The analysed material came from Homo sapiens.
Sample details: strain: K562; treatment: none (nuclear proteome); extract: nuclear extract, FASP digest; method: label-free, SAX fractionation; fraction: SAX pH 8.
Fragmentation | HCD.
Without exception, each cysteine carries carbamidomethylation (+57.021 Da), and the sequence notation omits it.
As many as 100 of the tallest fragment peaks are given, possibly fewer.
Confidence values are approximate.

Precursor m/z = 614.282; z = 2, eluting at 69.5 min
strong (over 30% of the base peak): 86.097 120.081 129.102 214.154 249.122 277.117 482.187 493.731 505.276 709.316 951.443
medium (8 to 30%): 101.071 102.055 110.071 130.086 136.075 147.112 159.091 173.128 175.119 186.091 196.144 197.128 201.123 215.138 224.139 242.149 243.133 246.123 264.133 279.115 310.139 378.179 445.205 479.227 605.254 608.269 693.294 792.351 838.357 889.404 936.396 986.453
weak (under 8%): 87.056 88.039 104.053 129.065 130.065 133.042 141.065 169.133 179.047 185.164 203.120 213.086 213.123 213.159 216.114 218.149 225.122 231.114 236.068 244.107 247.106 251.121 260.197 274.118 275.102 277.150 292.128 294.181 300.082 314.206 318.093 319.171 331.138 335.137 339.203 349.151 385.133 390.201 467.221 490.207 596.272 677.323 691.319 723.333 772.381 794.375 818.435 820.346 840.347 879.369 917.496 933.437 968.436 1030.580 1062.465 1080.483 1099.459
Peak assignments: y1 +K 147.112, y2 +A 218.149, y3 +C 378.179, y4 +T 479.227, y5 +E 608.269, y6 +T 709.316, y7 +E 838.357, y8 +L 951.443, y9 +E 1080.483, b2 +FE 277.117, b3 +L 390.201, y1-H2O 129.102, y1-NH3 130.086, y2-NH3 201.123, y7-H2O 820.346, y8-H2O 933.437, y8-H2O²⁺ 467.221, y9-H2O 1062.465, a2 249.122, int. EL-CO 215.138, int. EL-H2O 225.122, int. EL 243.133, imm L/I 86.097, imm E 102.055, imm F 120.081, imm C(cam) 133.042
Proposed peptide: FELETETCAK - firm
Modified residues: only the fixed ones | Chemical formula: C52H82N12O20S | Theoretical neutral mass: 1226.5489 Da | From protein: SURP and G-patch domain-containing protein 2 (SUGP2, Q8IX01) | Location: 355-364 | Stretches of unproven order: none